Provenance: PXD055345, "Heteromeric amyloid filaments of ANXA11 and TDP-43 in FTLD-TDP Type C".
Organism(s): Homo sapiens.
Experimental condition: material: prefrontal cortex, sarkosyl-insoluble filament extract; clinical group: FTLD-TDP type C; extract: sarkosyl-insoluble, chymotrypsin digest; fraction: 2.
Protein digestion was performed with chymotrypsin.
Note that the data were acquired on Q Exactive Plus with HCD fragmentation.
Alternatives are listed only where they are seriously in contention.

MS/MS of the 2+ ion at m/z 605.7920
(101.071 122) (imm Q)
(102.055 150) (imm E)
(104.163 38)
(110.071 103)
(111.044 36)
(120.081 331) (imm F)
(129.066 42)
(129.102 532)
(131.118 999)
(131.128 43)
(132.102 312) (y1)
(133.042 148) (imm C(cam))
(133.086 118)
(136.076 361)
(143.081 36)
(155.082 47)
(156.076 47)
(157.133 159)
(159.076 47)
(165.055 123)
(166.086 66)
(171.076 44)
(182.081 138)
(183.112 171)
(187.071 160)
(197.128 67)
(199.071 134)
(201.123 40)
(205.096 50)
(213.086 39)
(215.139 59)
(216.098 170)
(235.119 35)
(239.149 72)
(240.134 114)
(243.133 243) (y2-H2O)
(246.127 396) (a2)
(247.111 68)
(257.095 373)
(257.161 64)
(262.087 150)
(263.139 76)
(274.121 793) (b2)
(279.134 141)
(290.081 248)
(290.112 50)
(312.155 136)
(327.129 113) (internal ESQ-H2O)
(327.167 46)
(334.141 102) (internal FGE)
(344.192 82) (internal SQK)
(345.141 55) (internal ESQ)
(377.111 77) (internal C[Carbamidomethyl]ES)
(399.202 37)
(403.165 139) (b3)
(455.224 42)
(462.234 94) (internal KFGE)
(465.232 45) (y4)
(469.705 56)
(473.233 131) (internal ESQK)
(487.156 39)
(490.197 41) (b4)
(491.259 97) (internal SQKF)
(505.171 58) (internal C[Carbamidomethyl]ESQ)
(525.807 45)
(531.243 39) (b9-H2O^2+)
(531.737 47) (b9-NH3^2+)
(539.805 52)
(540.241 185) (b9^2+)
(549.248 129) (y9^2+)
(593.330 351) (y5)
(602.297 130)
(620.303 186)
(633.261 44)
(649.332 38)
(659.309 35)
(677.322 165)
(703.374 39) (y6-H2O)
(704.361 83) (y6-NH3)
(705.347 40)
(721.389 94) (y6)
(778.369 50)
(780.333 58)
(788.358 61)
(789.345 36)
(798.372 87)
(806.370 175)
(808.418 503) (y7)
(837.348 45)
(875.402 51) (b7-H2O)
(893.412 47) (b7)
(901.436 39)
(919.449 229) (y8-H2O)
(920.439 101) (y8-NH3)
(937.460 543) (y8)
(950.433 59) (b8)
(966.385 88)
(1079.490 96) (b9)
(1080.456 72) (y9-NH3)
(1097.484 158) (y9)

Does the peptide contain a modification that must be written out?
Yes, specifically carbamidomethylation on C2.

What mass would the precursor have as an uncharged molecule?
That works out to 1209.569 Da: (m/z − 1.00728) × 2.

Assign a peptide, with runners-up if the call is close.
1. LC[Carbamidomethyl]ESQKFGEL [secure, 99%]